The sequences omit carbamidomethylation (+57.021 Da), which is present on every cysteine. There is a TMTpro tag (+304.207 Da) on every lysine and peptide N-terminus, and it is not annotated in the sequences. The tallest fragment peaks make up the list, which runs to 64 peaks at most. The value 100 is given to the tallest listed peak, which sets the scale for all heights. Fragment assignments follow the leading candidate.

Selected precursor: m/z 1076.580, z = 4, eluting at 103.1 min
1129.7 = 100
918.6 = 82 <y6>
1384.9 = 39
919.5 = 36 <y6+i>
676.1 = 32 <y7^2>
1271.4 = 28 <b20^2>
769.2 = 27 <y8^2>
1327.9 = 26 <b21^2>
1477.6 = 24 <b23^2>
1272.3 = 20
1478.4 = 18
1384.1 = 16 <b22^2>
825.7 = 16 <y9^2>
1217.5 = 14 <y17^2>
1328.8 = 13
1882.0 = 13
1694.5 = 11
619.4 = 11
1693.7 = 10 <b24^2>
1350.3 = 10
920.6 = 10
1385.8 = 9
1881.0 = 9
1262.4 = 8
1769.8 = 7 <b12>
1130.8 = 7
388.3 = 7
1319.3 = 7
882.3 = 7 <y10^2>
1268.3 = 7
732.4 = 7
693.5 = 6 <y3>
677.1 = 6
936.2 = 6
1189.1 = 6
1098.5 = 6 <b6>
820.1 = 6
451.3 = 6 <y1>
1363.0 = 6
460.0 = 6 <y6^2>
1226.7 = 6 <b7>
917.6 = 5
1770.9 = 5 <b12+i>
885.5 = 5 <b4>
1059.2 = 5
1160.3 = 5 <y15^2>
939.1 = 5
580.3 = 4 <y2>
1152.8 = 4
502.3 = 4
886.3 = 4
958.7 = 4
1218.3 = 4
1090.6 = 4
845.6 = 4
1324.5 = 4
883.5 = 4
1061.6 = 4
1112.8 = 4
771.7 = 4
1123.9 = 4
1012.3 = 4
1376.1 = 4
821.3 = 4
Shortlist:
* SFCWNVQDDSLLTGGEDAQLLLWKPGAIEK | 99%
PTMs: only the fixed ones; Elemental formula: C176[13C]21H307N41[15N]6O57S; Intensity explained: 47%; Backbone bonds with an ion: 14 of 29; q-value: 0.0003; Protein match: WD repeat-containing protein 89 (WDR89, Q96FK6); Location: 326-355; Organism: Homo sapiens; Order not shown by the fragments: S1-W4, N5-V6, D8-L12, E16-L20, P25-A27

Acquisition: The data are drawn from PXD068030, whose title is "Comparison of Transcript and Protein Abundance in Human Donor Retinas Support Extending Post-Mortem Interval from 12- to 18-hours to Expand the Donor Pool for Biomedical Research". The sample was sourced from Homo sapiens. Experimental condition: material: retina (macular punch inferior to fovea); mixed in multiplex: post-mortem interval 12 h and 18 h, 7 donors; fraction: high pH fraction 32% acetonitrile. Protease: trypsin. MS/MS on Orbitrap Eclipse, fragmentation by CID. Fragments were measured at unit resolution, so match them within 0.5 m/z.